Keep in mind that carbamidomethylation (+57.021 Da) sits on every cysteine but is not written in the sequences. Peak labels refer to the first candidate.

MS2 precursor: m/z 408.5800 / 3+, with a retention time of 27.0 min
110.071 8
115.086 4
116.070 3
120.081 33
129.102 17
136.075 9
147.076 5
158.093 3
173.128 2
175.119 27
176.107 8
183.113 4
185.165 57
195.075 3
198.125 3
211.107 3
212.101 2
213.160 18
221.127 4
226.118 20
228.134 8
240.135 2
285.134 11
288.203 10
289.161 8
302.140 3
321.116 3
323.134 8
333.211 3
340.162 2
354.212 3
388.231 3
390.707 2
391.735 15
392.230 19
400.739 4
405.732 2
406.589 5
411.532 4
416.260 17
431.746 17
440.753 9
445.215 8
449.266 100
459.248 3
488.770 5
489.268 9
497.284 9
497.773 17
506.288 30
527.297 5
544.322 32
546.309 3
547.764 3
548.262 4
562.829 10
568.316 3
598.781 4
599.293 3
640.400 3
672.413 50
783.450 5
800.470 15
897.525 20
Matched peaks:
175.119	y1
288.203	y2
416.260	y3
544.322	y4
672.413	y5
800.470	y6
400.739	y6(2+)
897.525	y7
449.266	y7(2+)
506.288	y8(2+)
562.829	y9(2+)
213.160	b2
158.093	y1-NH3
527.297	y4-NH3
783.450	y6-NH3
392.230	y6-NH3(2+)
440.753	y7-NH3(2+)
497.773	y8-NH3(2+)
185.165	a2
198.125	PQ-CO internal
212.101	NP internal
226.118	PQ internal
228.134	LN internal
340.162	NPQ internal
354.212	PQK internal
Candidate peptides:
1. VLNPQKQQLR (90%)
Mods: none
Formula: C53H94N18O15
Calculated mass: 1222.7146 Da
Precursor error: +2.9 ppm
From protein: AP-1 complex subunit gamma-1 (AP1G1, O43747)
Neutral mass: 1222.718 Da
Stretches of unproven order: none

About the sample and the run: The biological material was derived from Homo sapiens. The digestion used trypsin. Frag. method: HCD.